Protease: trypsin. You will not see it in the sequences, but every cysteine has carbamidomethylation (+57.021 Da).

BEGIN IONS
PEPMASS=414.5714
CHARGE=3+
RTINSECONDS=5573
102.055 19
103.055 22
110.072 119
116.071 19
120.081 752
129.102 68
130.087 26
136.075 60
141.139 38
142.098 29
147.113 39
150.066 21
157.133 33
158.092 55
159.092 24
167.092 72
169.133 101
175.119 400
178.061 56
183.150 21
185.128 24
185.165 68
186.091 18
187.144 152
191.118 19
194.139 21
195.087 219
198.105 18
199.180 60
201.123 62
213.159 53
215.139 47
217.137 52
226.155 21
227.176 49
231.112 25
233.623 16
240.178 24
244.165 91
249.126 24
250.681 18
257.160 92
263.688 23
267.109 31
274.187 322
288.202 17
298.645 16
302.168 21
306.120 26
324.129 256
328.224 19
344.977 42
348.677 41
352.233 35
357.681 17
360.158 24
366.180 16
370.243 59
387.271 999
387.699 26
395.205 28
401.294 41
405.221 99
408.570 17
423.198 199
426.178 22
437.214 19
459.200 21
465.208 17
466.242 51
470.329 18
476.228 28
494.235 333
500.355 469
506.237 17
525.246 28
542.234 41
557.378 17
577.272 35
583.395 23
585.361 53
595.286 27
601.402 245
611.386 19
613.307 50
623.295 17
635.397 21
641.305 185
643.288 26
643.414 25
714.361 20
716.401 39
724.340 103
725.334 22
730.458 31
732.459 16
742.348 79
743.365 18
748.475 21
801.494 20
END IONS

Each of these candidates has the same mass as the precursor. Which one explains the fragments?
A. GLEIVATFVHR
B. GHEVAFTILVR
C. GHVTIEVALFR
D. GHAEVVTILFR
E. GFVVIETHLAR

The answer is B, GHEVAFTILVR. Per candidate, the matched b and y ions number 1 for A, 14 for B, 4 for C, 4 for D and 1 for E.

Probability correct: 99%
Ions assigned: 175.12 y1 +R, 274.19 y2 +V, 387.27 y3 +L, 194.14 y3 2+, 500.36 y4 +I, 250.68 y4 2+, 601.40 y5 +T, 748.48 y6 +F, 195.09 b2 +GH, 324.13 b3 +E, 423.20 b4 +V, 494.24 b5 +A, 641.31 b6 +F, 742.35 b7 +T, 158.09 y1-NH3, 257.16 y2-NH3, 370.24 y3-NH3, 583.40 y5-H2O, 730.46 y6-H2O, 801.49 y7-H2O, 306.12 b3-H2O, 476.23 b5-H2O, 623.30 b6-H2O, 724.34 b7-H2O, 167.09 a2, 395.21 a4, 466.24 a5, 613.31 a6, 408.57 prec-H2O 3+, 185.17 LV-CO internal, 187.14 TI-CO internal, 199.18 IL-CO internal, 213.16 LV internal, 215.14 TI internal, 227.18 IL internal, 267.11 HE internal, 328.22 TIL internal, 437.21 HEVA internal, 102.06 E immonium, 110.07 H immonium, 120.08 F immonium